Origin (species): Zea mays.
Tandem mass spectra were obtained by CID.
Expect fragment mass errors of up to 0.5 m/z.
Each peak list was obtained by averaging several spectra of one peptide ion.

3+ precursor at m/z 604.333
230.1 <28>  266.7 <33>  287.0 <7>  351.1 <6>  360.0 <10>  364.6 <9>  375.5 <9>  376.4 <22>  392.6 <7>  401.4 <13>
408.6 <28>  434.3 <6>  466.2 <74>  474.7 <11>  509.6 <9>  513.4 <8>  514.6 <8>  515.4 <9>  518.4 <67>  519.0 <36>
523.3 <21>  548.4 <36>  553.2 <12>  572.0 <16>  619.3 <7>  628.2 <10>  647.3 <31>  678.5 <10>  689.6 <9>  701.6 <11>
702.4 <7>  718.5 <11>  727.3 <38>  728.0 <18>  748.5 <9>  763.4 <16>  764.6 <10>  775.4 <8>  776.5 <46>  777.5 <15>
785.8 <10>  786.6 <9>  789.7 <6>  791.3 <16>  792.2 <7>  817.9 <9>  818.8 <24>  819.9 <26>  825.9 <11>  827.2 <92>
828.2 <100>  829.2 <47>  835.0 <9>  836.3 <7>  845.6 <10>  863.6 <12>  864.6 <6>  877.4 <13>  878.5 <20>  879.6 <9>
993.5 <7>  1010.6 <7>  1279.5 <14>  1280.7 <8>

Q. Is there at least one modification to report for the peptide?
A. Reportable modification: yes; a TMT 6/10/11-plex tag on the N-terminus and a TMT 6/10/11-plex tag on K12.

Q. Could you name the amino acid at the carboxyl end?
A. Lysine [K].

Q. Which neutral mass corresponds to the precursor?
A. Evaluating 3 × (m/z − 1.00728) gives 1809.977 Da.

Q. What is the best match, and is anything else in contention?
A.
1. [TMT6plex]-GFNVESFGPDRK[TMT6plex] (prob. 0.99)

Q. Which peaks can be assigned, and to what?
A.
266.7 y2 2+
287.0 b1
376.4 y1
401.4 y5 2+
434.3 b2
474.7 y6 2+
515.4 y2-NH3
518.4 y7 2+
548.4 b3
619.3 a4
647.3 y3 or b4
689.6 y10 2+
718.5 b11 2+
763.4 y11 2+
776.5 b5
777.5 b5 isotope
863.6 b6
864.6 b6 isotope
993.5 b7-NH3
1010.6 b7
1279.5 b10

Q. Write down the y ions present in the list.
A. y1, y2, y5, y6, y7, y10 and y11.

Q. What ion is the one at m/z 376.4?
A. Peak m/z 376.4 -> y1: the last residue (K), charge 1+.

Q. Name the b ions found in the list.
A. b1, b2, b3, b5, b6, b7, b10 and b11.